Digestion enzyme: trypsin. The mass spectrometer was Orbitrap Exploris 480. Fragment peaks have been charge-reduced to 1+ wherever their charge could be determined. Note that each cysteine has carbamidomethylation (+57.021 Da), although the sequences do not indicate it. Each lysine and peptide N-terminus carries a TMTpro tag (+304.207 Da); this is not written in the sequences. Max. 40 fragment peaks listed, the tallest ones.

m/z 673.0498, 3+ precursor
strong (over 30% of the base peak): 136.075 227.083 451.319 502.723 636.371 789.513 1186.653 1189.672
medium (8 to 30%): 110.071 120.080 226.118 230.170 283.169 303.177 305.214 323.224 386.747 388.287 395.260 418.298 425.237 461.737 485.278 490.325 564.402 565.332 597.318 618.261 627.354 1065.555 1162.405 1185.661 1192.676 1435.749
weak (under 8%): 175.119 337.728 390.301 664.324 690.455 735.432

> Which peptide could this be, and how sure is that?
#1 LM[Oxidation]AVSENYPQLK [confident, 99%]

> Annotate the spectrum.
ion	m/z
y(1)	451.319
y(4)	789.513
immonium Y	136.075
b(3)	636.371
b(1)	418.298
y(2)	564.402
b(7)	1065.555
intact tag	305.214
b(2)	565.332
y(4)++	395.260
y(4)-NH3++	386.747
a(1)	390.301
b(4)	735.432

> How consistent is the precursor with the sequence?
Against the calculated m/z of 673.0476, the error is +3.2 ppm.

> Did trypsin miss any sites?
None present.

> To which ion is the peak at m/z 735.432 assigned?
The m/z 735.432 peak is b(4), meaning the first 4 residues (LMAV), charge 1+.

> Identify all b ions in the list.
b1, b2, b3, b4 and b7.